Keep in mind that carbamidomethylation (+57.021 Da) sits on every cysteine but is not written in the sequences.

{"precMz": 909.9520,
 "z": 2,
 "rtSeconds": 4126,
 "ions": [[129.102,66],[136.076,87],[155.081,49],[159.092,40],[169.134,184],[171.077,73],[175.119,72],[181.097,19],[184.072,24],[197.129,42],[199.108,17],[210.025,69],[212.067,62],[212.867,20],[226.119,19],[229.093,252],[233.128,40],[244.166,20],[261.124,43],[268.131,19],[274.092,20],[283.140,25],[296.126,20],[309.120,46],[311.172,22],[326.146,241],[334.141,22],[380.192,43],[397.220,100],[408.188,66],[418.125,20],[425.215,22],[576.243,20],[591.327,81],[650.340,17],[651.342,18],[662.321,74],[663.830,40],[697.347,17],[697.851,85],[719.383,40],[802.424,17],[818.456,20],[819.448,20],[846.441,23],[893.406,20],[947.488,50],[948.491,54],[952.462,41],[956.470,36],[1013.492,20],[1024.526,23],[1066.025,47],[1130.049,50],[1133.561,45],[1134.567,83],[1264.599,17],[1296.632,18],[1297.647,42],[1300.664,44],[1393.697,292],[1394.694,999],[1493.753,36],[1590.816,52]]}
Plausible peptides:
* NNPVPYWEVQ[+0.9840]PATFR | 90%
Modifications: deamidation on Q10
Formula: C85H119N21O24
Share of listed intensity explained: 64%
Protein: Biglycan (BGN, P21810)
Measured neutral mass: 1817.889 Da
Order taken from the database: V9-Q10, P11-F14
Fragment matches: 175.12 -> y1; 591.33 -> y5; 819.45 -> y7; 948.49 -> y8; 1134.57 -> y9; 1297.65 -> y10; 1394.69 -> y11; 697.85 -> y11(2+); 1493.75 -> y12; 1590.82 -> y13; 229.09 -> b2; 326.15 -> b3; 425.22 -> b4; 802.42 -> y7-NH3; 212.07 -> b2-NH3; 309.12 -> b3-NH3; 408.19 -> b4-NH3; 397.22 -> a4; 169.13 -> int(PV-CO); 197.13 -> int(PV); 261.12 -> int(PY); 311.17 -> int(NPV); 136.08 -> imm. Y; 159.09 -> imm. W

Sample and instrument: The biological material was derived from Homo sapiens. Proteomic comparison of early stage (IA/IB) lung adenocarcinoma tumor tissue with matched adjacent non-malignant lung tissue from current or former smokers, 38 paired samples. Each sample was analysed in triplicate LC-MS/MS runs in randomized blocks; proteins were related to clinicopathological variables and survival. The sample: material: lung tissue; clinical group: adjacent non-malignant lung tissue; method: nanoLC-MS/MS, Q Exactive Plus, data-dependent, label-free. Fragmented by HCD.